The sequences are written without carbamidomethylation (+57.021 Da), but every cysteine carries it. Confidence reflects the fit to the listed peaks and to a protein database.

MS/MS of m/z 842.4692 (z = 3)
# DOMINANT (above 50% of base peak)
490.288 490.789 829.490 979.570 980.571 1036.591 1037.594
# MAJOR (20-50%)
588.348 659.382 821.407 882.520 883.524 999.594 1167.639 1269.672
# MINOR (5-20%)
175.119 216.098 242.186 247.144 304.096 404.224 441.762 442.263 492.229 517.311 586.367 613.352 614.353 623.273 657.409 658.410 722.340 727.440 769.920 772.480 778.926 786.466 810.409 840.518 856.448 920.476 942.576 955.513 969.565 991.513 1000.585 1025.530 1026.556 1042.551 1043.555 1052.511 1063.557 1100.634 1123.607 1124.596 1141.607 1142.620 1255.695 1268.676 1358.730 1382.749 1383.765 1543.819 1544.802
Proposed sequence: LKEGSVIIEPTSGNTGIGLAAIAASR
Reliability: 0.99
Lower-ranked matches: n/a
Modifications: none
Formula: C109H189N31O37
Precursor mass error: -0.1 ppm
Explained intensity: 33%
Species: Anaerostipes caccae
Peaks accounted for:
  175.12 y(1)
  242.19 b(2)
  404.22 y(4)
  517.31 y(5)
  588.35 y(6)
  614.35 b(6)
  659.38 y(7)
  727.44 b(7)
  769.92 y(17)-H2O++
  772.48 y(8)
  778.93 y(17)++
  829.49 y(9)
  840.52 b(8)
  942.58 y(10)
  969.57 b(9)
  999.59 y(11)
  1100.63 y(12)
  1123.61 b(24)-H2O++
  1142.62 y(24)++
  1358.73 y(15)

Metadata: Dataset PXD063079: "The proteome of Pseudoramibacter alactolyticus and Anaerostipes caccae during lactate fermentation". Species listed for the study: Anaerostipes caccae and Pseudoramibacter alactolyticus. The sample: material: cells; time: mid-exponential phase. Protein digestion was performed with trypsin. Note that the data were acquired on Q Exactive with HCD fragmentation.